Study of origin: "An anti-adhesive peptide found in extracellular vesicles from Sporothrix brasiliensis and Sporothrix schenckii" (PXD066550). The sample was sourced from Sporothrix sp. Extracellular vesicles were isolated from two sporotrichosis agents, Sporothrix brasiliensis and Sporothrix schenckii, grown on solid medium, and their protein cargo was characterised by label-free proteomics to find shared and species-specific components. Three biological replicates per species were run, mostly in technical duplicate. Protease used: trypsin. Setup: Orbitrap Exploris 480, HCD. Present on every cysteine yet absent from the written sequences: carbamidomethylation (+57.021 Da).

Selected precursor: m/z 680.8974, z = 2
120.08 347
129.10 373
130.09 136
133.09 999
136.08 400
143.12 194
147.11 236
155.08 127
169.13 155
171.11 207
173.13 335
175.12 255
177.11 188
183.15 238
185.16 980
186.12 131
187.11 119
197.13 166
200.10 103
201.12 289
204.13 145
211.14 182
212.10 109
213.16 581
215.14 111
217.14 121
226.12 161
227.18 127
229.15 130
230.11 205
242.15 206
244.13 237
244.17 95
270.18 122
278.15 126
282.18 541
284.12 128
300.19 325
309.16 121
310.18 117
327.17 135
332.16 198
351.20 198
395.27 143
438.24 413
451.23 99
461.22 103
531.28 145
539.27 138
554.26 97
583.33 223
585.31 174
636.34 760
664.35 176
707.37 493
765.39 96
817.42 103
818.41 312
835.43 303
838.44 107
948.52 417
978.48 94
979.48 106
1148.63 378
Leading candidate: IVSILQAPTQYK - 0.99
Mods: none; Elemental formula: C63H105N15O18; Precursor error: +3.0 ppm; Explained intensity: 56%; Bonds covered: 9 of 11; From protein: Ribosomal 40S subunit protein S18B (RPS18, A0ABP0BFE0); Stretches of unproven order: I1-V2, P8-T9
Interpreted peaks: 147.11 = y1+, 310.18 = y2+, 438.24 = y3+, 636.34 = y5+, 707.37 = y6+, 835.43 = y7+, 948.52 = y8+, 1148.63 = y10+, 213.16 = b2+, 300.19 = b3+, 129.10 = y1-H2O+, 130.09 = y1-NH3+, 817.42 = y7-H2O+, 818.41 = y7-NH3+, 282.18 = b3-H2O+, 185.16 = a2+, 173.13 = internal SI-CO, 187.11 = internal VS, 200.10 = internal QA, 201.12 = internal SI, 212.10 = internal TQ-H2O, 227.18 = internal IL, 230.11 = internal TQ, 242.15 = internal LQ, 309.16 = internal PTQ-H2O, 327.17 = internal PTQ, 136.08 = Imm-Y